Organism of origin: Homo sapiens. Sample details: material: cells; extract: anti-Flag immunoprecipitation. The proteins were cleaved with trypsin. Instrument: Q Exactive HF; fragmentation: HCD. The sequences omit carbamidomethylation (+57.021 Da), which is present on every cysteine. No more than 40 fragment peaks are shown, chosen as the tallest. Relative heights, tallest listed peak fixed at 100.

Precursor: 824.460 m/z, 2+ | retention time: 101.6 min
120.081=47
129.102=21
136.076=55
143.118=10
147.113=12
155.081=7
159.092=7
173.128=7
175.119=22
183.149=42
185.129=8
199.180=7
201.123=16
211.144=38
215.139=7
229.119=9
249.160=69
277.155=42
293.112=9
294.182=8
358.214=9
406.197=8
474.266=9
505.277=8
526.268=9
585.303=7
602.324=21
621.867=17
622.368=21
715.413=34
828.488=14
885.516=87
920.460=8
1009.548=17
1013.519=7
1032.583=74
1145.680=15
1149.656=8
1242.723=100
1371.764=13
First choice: LYEPLFGLLQEVAR (99%)
Chemical formula: C78H122N18O21
Calculated monoisotopic mass: 1646.9032 Da
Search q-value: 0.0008
Source protein: Nucleolus and neural progenitor protein (NEPRO, Q6NW34)
Residues: 197-210
Taxon: Homo sapiens
Precursor neutral mass: 1646.905 Da
Termini: one end was not made by the enzyme
Matched peaks: 1242.72 (y11); 885.52 (y8); 1032.58 (y9); 249.16 (a2); 136.08 (imm Y); 120.08 (imm F); 277.16 (b2); 183.15 (PL-CO internal); 211.14 (PL internal); 715.41 (y6); 175.12 (y1); 622.37 (y11(2+) iso1); 602.32 (y5); 621.87 (y11(2+)); 201.12 (EV-CO internal); 1145.68 (y10); 828.49 (y7); 1371.76 (y12); 358.21 (PLF internal); 474.27 (y4); 229.12 (EV internal); 293.11 (YE internal); 406.20 (b3); 585.30 (y5-NH3)